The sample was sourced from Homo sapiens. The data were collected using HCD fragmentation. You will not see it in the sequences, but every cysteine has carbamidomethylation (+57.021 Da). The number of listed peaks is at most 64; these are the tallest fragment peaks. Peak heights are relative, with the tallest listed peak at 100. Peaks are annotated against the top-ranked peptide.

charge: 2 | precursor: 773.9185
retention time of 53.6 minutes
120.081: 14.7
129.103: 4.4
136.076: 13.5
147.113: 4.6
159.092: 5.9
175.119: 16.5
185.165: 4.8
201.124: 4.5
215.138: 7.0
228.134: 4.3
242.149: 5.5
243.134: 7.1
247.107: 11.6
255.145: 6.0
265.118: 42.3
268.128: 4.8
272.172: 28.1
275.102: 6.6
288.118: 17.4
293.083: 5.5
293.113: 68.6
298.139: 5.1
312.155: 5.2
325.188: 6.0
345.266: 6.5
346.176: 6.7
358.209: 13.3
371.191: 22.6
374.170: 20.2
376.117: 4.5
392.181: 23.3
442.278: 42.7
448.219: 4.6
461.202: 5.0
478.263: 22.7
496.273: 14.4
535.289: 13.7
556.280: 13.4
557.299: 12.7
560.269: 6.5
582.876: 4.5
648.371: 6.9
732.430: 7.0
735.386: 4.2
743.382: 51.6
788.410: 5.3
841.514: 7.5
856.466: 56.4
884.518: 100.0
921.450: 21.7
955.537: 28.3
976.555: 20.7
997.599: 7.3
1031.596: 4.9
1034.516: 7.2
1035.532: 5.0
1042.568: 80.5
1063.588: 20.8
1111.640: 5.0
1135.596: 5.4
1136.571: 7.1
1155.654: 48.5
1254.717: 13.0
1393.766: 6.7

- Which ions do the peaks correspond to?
  y1 175.119, y2 272.172, y4 442.278, y5 557.299, y6 743.382, y7 856.466, y8 955.537, y9 1042.568, y10 1155.654, y11 1254.717, b2 293.113, b3 392.181, y2-NH3 255.145, b2-H2O 275.102, b3-H2O 374.170, a2 265.118, internal LS 201.124, Imm-Y 136.076, Imm-W 159.092

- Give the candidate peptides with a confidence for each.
  EYVLSVLWDGLPR
Confidence: 99%

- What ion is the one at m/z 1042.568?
  Ion y9 is the peak at m/z 1042.568: the last 9 residues (SVLWDGLPR), charge 1+.

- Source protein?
  Tyrosine-protein kinase Fes/Fps (FES, P07332), residues 490 to 502.

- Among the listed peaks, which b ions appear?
  b2 and b3.

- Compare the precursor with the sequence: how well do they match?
  The expected m/z is 773.9168, making the error +2.1 ppm.